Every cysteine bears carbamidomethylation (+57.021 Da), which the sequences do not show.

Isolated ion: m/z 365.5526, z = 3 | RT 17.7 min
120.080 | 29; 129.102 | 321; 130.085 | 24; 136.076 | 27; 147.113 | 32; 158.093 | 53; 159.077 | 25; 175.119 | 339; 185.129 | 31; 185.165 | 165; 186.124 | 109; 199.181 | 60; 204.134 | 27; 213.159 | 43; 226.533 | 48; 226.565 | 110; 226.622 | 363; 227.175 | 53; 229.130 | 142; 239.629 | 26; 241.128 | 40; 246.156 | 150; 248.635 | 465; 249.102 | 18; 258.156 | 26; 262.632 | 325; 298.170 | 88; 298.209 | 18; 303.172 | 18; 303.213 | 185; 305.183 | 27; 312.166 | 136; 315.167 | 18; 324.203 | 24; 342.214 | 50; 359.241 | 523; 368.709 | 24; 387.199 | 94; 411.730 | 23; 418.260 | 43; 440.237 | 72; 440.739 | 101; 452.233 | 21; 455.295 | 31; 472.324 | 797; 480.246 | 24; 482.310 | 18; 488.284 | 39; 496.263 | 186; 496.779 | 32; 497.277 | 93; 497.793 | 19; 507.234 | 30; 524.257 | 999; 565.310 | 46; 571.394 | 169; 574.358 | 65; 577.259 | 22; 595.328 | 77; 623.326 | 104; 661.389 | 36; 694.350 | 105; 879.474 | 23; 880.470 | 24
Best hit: TREHVLLAR
Est. probability: 0.99
Precursor mass error: +0.3 ppm | Backbone bonds with an ion: 7 of 8
Explained peaks:
175.119  y1
246.156  y2
359.241  y3
472.324  y4
571.394  y5
258.156  b2
387.199  b3
524.257  b4
262.632  b4++
623.326  b5
312.166  b5++
368.709  b6++
158.093  y1-NH3
229.130  y2-NH3
342.214  y3-NH3
455.295  y4-NH3
241.128  b2-NH3
507.234  b4-NH3
496.263  a4
595.328  a5
185.129  int LA
185.165  int VL-CO
199.181  int LL-CO
213.159  int VL
227.175  int LL

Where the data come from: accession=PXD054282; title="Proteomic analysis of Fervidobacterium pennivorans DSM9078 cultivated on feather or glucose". The biological material was derived from Fervidobacterium pennivorans DSM 9078. Conditions of this sample: strain: DSM 9078; genome: CP003260. Protease for the digest: trypsin. Instrument for these spectra: Orbitrap Exploris 480.